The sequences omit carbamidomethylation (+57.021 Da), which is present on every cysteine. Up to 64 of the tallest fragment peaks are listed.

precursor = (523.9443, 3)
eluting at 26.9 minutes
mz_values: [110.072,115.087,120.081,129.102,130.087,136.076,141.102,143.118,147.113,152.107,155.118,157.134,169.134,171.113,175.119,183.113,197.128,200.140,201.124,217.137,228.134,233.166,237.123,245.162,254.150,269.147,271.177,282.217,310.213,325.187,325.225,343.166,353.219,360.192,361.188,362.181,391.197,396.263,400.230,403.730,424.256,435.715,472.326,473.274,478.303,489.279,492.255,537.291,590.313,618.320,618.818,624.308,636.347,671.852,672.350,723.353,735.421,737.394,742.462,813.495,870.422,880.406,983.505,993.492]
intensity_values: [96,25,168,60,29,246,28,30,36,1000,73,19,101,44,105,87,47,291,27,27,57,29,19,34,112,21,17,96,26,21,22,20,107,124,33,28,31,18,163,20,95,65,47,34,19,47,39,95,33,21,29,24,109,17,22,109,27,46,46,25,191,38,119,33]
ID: NLYK[Crotonyl]IFGEHPQR
Reliability: very high, 99%
Next best: -
PTMs: crotonylation on K4; Molecular formula: C73H108N20O19; Precursor mass error: +0.7 ppm; Matched intensity: 40%; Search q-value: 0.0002; Taxon: Escherichia coli; Neutral mass: 1568.811 Da; Order not shown by the fragments: N1-L2, G7-E8, P10-Q11
Marked peaks:
110.072 → immonium H
120.081 → immonium F
136.076 → immonium Y
175.119 → y1
200.140 → a2
228.134 → b2
269.147 → y4(2+)
362.181 → y6(2+)
391.197 → b3
400.230 → y3
435.715 → y7(2+)
473.274 → int(LYK[Crotonyl])
492.255 → y8(2+)
537.291 → y4
590.313 → y9(2+)
671.852 → y10(2+)
672.350 → y10(2+)+i
723.353 → y6
870.422 → y7
983.505 → y8

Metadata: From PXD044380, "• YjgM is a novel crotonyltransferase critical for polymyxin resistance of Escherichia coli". The specimen is from Escherichia coli. Sample conditions: material: whole-cell protein; genotype: wild type; extract: crotonyl-lysine peptide enrichment. Proteolytic enzyme: trypsin. The fragmentation method was HCD, and the measurements were made on Q Exactive.